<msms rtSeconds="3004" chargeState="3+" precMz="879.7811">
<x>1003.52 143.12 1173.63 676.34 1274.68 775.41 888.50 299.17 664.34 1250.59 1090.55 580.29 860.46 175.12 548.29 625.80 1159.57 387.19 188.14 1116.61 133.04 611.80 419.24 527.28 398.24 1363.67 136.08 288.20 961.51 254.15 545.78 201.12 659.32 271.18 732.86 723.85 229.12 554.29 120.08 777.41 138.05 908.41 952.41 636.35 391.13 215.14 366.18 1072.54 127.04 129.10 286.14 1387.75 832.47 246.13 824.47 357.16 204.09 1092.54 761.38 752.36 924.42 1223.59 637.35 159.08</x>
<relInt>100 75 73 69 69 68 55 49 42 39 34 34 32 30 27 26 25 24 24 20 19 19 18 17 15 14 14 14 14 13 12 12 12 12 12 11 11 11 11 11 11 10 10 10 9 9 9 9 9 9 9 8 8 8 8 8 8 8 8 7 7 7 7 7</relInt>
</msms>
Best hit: (cam)-LQVEHPVTEC(cam)ITGLDLVQEMIR
Match confidence: likely
Annotated peaks:
175.12  y1
288.20  y2
419.24  y3
548.29  y4
676.34  y5
775.41  y6
888.50  y7
1003.52  y8
1116.61  y9
1173.63  y10
1274.68  y11
1387.75  y12
299.17  b2
398.24  b3
527.28  b4
664.34  b5
860.46  b7
961.51  b8
1090.55  b9
545.78  b9(2+)
1250.59  b10
625.80  b10(2+)
1363.67  b11
732.86  b12(2+)
659.32  y5-NH3
1072.54  b9-H2O
723.85  b12-H2O(2+)
1223.59  b21-NH3(2+)
143.12  a1
271.18  a2
636.35  a5
832.47  a7
159.08  int. TG
201.12  int. VT
215.14  int. IT
229.12  int. VE
286.14  int. GLD
366.18  int. VEH
387.19  int. TGLD
391.13  int. TEC(cam)
133.04  imm C(cam)

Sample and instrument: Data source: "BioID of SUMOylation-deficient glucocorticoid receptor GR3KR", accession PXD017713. The sample is from Homo sapiens. Proteins were digested with trypsin. Measured on LTQ Orbitrap Elite (HCD).